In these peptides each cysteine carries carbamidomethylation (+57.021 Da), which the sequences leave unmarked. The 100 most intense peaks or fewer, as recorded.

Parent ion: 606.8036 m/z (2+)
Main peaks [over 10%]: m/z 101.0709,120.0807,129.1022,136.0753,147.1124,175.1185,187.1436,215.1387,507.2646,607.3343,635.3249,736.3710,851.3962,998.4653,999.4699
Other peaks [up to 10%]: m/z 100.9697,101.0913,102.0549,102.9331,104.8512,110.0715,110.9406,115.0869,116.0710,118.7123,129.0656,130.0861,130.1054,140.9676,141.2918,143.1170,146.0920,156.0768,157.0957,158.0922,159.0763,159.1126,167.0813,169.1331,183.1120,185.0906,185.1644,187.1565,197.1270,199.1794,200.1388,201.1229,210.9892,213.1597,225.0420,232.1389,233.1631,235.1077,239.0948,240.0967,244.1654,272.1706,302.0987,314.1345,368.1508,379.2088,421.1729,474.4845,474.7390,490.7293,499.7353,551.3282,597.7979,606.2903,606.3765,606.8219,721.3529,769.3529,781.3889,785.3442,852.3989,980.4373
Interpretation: TLFDTQQFGR
Certainty: 99%
PTMs: none; Elemental formula: C54H81N15O17; Theoretical neutral mass: 1211.5935 Da; Mass error: -0.7 ppm; Share of listed intensity explained: 54%; Bond coverage: 8 of 9; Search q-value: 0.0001; From protein: rhamnogalacturonan endolyase (AXG93_731s1130, A0A176VNS8); Neutral mass: 1211.593 Da
Identified fragments: 175.12 [y1] | 232.14 [y2] | 379.21 [y3] | 507.26 [y4] | 635.32 [y5] | 736.37 [y6] | 851.40 [y7] | 998.47 [y8] | 499.74 [y8++] | 215.14 [b2] | 158.09 [y1-NH3] | 490.73 [y8-H2O++] | 197.13 [b2-H2O] | 187.14 [a2] | 597.80 [parent-H2O++] | 101.07 [immonium Q] | 120.08 [immonium F] | 852.40 [y7 iso1] | 999.47 [y8 iso1]

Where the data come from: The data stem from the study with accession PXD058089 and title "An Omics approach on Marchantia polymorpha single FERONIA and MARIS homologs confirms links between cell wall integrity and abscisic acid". The specimen is from Marchantia polymorpha. Digestion enzyme: trypsin. Acquisition: HCD on Q Exactive Plus.